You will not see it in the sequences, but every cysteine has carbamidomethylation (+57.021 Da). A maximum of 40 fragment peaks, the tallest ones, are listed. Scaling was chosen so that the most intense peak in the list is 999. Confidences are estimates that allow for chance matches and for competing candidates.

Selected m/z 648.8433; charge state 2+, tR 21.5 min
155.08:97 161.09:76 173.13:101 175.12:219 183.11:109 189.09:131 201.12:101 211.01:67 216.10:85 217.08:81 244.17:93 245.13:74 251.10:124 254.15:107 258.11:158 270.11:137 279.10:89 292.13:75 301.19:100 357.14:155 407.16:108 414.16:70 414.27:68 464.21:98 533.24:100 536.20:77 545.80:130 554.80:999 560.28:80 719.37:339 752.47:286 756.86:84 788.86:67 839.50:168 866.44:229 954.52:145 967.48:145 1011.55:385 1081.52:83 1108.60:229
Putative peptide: STPGDSPLQLGPK
Confidence in the match: 99%
Formula: C56H93N15O20 | Cleavages seen: 8 of 12 | Neutral mass: 1295.672 Da
Peak identities: internal PG (155.08), a2+ (161.09), b2+ (189.09), y2+ (244.17), internal PGD (270.11), y3+ (301.19), internal PGDS (357.14), y4+ (414.27), y11-H2O++ (545.80), y11++ (554.80), y7+ (752.47), y8+ (839.50), y9+ (954.52), y10+ (1011.55), y11+ (1108.60)
Likely interfering peptide: DTNTFASASLDR, charge 2, m/z 649.31; its peaks: y1+ (175.12), b2+ (217.08), y7+ (719.37), y8+ (866.44), y9+ (967.48), y10+ (1081.52)

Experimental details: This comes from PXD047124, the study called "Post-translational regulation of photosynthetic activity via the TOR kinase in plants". Species sampled: Nicotiana benthamiana. Conditions of this sample: material: leaf; treatment: biotin labelling; extract: streptavidin enrichment of biotinylated proteins. Enzyme used for proteolysis: trypsin. Note that the data were acquired on Q Exactive with HCD fragmentation.